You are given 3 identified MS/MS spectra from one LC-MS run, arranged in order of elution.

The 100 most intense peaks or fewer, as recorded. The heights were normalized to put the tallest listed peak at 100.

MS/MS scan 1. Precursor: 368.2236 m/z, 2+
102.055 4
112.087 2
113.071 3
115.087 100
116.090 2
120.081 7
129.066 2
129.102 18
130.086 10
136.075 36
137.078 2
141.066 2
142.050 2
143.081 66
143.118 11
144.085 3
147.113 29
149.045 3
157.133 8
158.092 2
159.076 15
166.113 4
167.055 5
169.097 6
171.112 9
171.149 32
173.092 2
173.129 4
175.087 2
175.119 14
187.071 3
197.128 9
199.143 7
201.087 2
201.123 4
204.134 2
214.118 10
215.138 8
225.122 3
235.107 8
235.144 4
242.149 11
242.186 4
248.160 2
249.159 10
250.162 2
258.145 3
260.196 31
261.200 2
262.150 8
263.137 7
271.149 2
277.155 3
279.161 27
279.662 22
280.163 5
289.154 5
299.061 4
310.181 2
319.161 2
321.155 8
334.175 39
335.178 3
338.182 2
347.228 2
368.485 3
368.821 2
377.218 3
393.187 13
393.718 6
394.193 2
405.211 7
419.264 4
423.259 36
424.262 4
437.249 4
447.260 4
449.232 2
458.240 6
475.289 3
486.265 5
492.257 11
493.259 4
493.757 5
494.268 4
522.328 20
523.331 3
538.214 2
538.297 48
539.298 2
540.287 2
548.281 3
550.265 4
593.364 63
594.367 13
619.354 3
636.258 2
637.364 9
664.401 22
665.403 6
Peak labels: a2 115.087; a2 M+1 116.090; y1-H2O 129.102; y1-NH3 130.086; immonium Y 136.075; immonium Y M+1 137.078; b2 143.081; internal AV-CO 143.118; b2 M+1 144.085; y1 147.113; internal AV 171.112; b3 214.118; internal VY-CO 235.144; internal AAV 242.149; y2-H2O 242.186; internal YI-CO 249.159; internal YI-CO M+1 250.162; y2 260.196; y2 M+1 261.200; internal VY 263.137; internal YI 277.155; internal AVY 334.175; internal AVY M+1 335.178; internal AAVY 405.211; y3 423.259; y3 M+1 424.262; internal AVYI 447.260; b5-H2O 458.240; y4 522.328; y4 M+1 523.331; y5 593.364; y5 M+1 594.367; y6 664.401; y6 M+1 665.403
Best match: AAAVYIK
Estimated probability: 0.99
Close rivals: n/a
PTMs: none
Precursor error: -0.0 ppm
Intensity explained: 60%

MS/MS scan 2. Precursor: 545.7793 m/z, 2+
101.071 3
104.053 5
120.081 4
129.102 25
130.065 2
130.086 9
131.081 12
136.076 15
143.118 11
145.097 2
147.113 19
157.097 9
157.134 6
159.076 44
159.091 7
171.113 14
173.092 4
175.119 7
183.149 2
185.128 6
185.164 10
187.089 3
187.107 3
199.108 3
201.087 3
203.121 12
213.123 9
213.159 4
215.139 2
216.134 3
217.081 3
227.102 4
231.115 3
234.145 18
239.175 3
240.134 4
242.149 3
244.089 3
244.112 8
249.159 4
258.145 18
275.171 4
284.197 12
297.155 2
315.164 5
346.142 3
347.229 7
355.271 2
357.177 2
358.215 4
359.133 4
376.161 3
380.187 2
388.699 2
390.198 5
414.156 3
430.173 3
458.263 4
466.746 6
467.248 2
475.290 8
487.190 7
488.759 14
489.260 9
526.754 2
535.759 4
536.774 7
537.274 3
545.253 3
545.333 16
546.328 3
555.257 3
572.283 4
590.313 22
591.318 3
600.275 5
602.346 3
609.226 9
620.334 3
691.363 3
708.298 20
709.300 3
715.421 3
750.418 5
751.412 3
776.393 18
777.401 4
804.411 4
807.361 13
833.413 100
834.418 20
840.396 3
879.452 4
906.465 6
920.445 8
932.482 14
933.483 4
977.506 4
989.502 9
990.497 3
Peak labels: immonium Q 101.071; y1-H2O 129.102; y1-NH3 130.086; a2 131.081; y1 147.113; internal GV 157.097; b2 159.076; immonium W 159.091; y2-H2O 216.134; y2 234.145; b3-H2O 240.134; internal QI 242.149; b3 258.145; b4-H2O 297.155; b4 315.164; y3 347.229; internal DQI 357.177; internal GWD 359.133; y6-NH3++ 380.187; y6++ 388.699; internal WDQ 430.173; y4-NH3 458.263; y8++ 466.746; y8++ M+1 467.248; y4 475.290; internal GWDQ 487.190; prec-H2O++ 536.774; prec-H2O++ M+1 537.274; y5 590.313; y5 M+1 591.318; y6 776.393; y6 M+1 777.401; y7 833.413; y7 M+1 834.418; b8-NH3 840.396; y8 932.482; y8 M+1 933.483; y9 989.502
Best match: TGVGWDQISK
Estimated probability: 0.99
Close rivals: n/a
PTMs: none
Precursor error: -1.3 ppm
Intensity explained: 56%

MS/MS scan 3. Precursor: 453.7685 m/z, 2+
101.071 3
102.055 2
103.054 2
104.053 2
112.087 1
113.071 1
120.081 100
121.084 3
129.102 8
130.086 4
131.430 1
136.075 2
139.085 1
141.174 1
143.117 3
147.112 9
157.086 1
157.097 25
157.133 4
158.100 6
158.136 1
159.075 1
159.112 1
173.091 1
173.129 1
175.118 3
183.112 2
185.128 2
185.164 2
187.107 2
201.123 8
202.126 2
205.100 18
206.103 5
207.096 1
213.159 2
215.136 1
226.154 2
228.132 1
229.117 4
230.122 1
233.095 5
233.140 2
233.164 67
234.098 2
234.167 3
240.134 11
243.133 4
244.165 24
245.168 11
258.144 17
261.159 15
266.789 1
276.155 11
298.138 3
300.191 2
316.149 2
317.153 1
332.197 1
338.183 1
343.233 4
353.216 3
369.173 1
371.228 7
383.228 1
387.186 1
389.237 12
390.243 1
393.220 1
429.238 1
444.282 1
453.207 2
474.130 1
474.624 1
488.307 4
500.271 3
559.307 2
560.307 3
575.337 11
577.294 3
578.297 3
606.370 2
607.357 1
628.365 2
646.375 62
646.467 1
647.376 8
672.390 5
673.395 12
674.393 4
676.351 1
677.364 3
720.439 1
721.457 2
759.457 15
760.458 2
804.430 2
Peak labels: immonium E 102.055; immonium F 120.081; immonium F M+1 121.084; y1-H2O 129.102; y1-NH3 130.086; y1 147.112; internal LA-CO 157.133; internal LA-CO M+1 158.136; internal AS 159.075; internal SV-CO 159.112; internal LA 185.128; internal VI-CO 185.164; internal SV 187.107; internal VI 213.159; internal IE-CO 215.136; a2 233.164; a2 M+1 234.167; internal IE 243.133; y2-H2O 258.144; b2 261.159; y2 276.155; internal SVI 300.191; b3 332.197; y3-H2O 371.228; y3 389.237; y3 M+1 390.243; y4 488.307; y5 575.337; y6-H2O 628.365; y6 646.375; y6 M+1 647.376; y7 759.457; y7 M+1 760.458
Best match: FLASVIEK
Estimated probability: 0.99
Close rivals: n/a
PTMs: none
Precursor error: +0.3 ppm
Intensity explained: 63%
Source protein: Ferredoxin--nitrite reductase, chloroplastic (Mp_3g24720, A0AAF6B4F9)

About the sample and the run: The sample originates from Marchantia polymorpha. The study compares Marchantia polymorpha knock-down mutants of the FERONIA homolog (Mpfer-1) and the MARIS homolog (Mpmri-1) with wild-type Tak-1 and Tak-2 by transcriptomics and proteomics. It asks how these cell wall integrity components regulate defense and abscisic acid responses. The sample: run type: fraction series; material: thallus with rhizoids; pooled conditions: Tak-1, Tak-2, Mpfer-1, Mpmri-1; extract: strong cation exchange fractionation; fraction: SCX fraction 5. The digestion used trypsin. Data were collected with HCD fragmentation on Q Exactive Plus.